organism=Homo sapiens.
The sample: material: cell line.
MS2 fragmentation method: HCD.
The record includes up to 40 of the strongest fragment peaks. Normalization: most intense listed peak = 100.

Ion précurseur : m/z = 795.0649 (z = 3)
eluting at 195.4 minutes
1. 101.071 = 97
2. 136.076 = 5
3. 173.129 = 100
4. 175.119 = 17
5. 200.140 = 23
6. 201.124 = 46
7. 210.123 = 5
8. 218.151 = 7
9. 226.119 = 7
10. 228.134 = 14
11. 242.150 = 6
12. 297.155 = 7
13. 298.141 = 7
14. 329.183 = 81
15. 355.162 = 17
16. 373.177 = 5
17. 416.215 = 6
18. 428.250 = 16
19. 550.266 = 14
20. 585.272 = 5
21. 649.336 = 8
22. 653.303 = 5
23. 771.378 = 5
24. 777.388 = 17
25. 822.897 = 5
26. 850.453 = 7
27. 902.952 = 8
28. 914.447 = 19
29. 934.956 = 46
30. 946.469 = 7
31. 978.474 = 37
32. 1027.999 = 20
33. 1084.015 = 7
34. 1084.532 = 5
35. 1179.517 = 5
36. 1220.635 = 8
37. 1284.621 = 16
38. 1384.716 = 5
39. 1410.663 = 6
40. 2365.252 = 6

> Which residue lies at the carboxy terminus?
It is arginine (R).

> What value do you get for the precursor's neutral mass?
2382.173 Da [(m/z − 1.00728) × 3].

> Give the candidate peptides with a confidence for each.
1. SLQVSPQEMVQEIHQVLM[Oxidation]DR, 99%

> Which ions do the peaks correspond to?
101.071: imm(Q)
173.129: a2
175.119: y1
200.140: internal QV-CO
201.124: b2
226.119: internal PQ
228.134: internal QV
242.150: internal LQ
329.183: b3
355.162: internal PQE
428.250: b4
550.266: y4
585.272: internal PQEMV
649.336: y5
777.388: y6
850.453: y7-CH4SO
902.952: y15-CH4SO(2+)
914.447: y7
934.956: y15(2+)
946.469: y16-CH4SO(2+)
978.474: y16(2+)
1027.999: y17(2+)
1220.635: y10-CH4SO
1284.621: y10

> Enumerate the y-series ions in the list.
y1, y4, y5, y6, y7, y10, y15, y16 and y17.